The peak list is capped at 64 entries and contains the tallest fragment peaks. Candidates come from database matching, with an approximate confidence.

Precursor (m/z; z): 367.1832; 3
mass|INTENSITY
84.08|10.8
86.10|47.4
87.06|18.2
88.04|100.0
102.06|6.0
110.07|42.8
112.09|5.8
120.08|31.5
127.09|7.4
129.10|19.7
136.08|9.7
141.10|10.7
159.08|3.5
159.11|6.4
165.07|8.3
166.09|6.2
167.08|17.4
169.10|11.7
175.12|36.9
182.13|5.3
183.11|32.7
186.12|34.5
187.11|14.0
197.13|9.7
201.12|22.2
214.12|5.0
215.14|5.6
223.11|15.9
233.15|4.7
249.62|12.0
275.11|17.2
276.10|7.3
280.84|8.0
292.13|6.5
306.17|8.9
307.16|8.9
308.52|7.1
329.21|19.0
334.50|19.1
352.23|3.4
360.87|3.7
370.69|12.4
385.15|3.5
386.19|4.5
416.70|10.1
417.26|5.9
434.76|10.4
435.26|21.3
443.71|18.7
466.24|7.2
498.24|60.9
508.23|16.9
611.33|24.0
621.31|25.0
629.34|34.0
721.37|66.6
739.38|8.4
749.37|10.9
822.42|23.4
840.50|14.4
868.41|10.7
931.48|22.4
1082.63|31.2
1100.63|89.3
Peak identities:
175.12 y1
498.24 y4
249.62 y4²⁺
611.33 y5
306.17 y5²⁺
739.38 y6
443.71 y7²⁺
214.12 b2
721.37 y6-H2O
822.42 y7-CH4SO
868.41 y7-H2O
87.06 a1
186.12 a2
86.10 imm(L/I)
88.04 imm(D)
110.07 imm(H)
112.09 imm(R-NH3)
Ranked matches: {"NVM[Oxidation]QIHADR": "95%"}
Calculated monoisotopic mass: 1098.5240 Da | Error: +3.4 ppm | Cleavages seen: 5 of 8 | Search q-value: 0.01 | Taxon: Homo sapiens | Observed mass: 1098.528 Da | Residues whose order the peaks leave open: N1-V2, H6-D8

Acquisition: Species: Homo sapiens. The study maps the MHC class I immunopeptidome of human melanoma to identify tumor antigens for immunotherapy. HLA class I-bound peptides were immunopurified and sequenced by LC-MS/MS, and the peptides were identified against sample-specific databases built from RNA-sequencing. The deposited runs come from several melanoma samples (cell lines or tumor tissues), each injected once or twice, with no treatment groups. Recorded for this sample: extract: MHC class I immunoprecipitated peptides. Data were acquired on peptides that had not been treated with a protease. Data were collected on orbitrap.